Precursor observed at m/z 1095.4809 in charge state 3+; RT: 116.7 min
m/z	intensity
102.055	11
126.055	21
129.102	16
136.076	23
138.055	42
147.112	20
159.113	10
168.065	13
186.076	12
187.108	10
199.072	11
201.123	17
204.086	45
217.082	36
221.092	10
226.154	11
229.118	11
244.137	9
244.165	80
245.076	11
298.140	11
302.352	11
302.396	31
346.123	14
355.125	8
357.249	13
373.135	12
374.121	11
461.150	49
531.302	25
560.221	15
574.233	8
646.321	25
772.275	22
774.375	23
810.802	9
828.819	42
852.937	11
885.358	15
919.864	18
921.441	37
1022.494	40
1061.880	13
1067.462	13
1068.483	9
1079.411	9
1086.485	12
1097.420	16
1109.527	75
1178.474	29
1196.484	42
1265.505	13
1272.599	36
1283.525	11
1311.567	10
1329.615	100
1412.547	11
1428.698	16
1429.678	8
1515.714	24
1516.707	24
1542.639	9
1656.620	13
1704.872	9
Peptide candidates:
1) ESESSDHPPMVSEEDISVGYSTFQDC(+71.04)LPK, 45%
2) ESESSDHPPMVSEEDISVGYSTFQDC(+71.04)IPK, 45%
Marked peaks (best match): a1 102.06, y1-H2O 129.10, Imm-Y 136.08, y1 147.11, internal VS-CO 159.11, internal VS 187.11, b2-H2O 199.07, internal IS 201.12, b2 217.08, internal GY 221.09, y2-H2O 226.15, internal DI 229.12, y2 244.17, internal ED 245.08, b3 346.12, y3 357.25, internal EED 374.12, internal SEED 461.15, y4 531.30, y5 646.32, b7 772.28, y6 774.38, b15++ 828.82, b16++ 885.36, b17-H2O++ 919.86, y7 921.44, y8 1022.49, b10-H2O 1079.41, b10 1097.42, y9 1109.53, b11-H2O 1178.47, b11 1196.48, b12-H2O 1265.51, y10 1272.60, b12 1283.53, y11 1329.62, b13 1412.55, y13 1515.71, y13 isotope 1516.71, b15 1656.62

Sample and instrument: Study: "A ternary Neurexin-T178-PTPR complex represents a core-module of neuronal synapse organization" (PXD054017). Species in the dataset: Mus musculus and Rattus norvegicus. Conditions of this sample: material: brain membrane fraction; treatment: none (input membranes); method: Q Exactive HF-X, HCD top25. Proteins were digested with trypsin. Peptides were fragmented with HCD.